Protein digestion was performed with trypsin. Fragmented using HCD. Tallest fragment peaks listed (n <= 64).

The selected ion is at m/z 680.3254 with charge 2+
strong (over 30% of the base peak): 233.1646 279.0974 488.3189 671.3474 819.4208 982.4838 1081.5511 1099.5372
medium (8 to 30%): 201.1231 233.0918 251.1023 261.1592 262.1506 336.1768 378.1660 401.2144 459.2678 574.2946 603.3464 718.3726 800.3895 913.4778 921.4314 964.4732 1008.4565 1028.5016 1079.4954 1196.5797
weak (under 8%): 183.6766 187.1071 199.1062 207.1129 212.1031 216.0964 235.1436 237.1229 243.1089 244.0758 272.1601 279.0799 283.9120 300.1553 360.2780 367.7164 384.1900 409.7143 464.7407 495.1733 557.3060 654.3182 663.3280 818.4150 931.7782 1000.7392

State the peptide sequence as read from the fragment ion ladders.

Given a precursor m/z of 680.3254 and a charge of 2+, the neutral mass equals 1358.636 Da.

y ions: C-terminus first, starting mass water plus a proton (19.018):
y2 262.1506: +243.1328 = possibly D + K, or R + S (order not shown)
y4 488.3189: +226.1683 = a mass that would fit L/I + L/I
y5 603.3464: +115.0275 = D
y6 718.3726: +115.0262 = D
y7 819.4208: +101.0482 = T
y8 982.4838: +163.0630 = Y
y9 1081.5511: +99.0673 = V
y10 1196.5797: +115.0286 = D
Subtract the last y ion from the whole peptide (MH+): 163.06 = Y

b ladder from the N-terminus, baseline proton = 1.007:
b2 279.0974: +278.0901 = possibly D + Y, or F + M, or M + M(+15.99) (order not shown)
b3 378.1660: +99.0686 = V

Together the steps give YDVYTDD[gap 226.1683][gap 243.1328], with each open stretch written as its mass.

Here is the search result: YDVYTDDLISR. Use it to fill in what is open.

Gap 226.1683 -> LI (226.168)
Gap 243.1328 -> SR (243.133)
Total: 1358.635 Da calculated, 1358.636 Da from the precursor.

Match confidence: 0.99
Matched peaks:
m/z 201.12: internal IS
m/z 251.10: a2
m/z 262.15: y2
m/z 279.10: b2
m/z 378.17: b3
m/z 488.32: y4
m/z 495.17: internal YTDD
m/z 603.35: y5
m/z 718.37: y6
m/z 819.42: y7
m/z 964.47: y8-H2O
m/z 982.48: y8
m/z 1081.55: y9
m/z 1196.58: y10